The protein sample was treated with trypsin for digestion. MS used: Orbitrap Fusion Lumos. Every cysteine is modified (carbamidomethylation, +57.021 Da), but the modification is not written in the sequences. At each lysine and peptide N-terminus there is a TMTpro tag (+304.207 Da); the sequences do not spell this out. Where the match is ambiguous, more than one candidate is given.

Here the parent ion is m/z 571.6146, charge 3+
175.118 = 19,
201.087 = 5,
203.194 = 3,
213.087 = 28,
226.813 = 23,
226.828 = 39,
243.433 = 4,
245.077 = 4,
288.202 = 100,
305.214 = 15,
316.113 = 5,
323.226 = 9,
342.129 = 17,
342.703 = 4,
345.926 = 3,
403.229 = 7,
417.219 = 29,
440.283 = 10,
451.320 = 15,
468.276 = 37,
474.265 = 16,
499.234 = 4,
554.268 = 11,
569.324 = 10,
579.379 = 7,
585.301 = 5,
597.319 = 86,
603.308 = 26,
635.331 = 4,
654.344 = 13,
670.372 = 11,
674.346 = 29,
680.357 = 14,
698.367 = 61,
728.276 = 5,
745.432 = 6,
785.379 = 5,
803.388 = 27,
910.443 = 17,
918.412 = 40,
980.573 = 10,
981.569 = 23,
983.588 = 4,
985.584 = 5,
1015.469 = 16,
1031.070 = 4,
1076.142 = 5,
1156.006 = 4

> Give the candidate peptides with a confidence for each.
YETPDEAEADIR, very strong

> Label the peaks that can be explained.
ion	m/z
y1	175.118
EA internal	201.087
PD internal	213.087
DE internal	245.077
y2	288.202
whole tag	305.214
DEA internal	316.113
PDE internal	342.129
y3	403.229
a1	440.283
b1	468.276
y4	474.265
y9-H2O++	499.234
a2	569.324
y5-H2O	585.301
b2	597.319
y5	603.308
a3	670.372
y6	674.346
b3-H2O	680.357
b3	698.367
y7-H2O	785.379
y7	803.388
b5	910.443
y8	918.412
y9	1015.469

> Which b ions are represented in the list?
b1, b2, b3 and b5.

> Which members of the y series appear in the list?
y1, y2, y3, y4, y5, y6, y7, y8 and y9.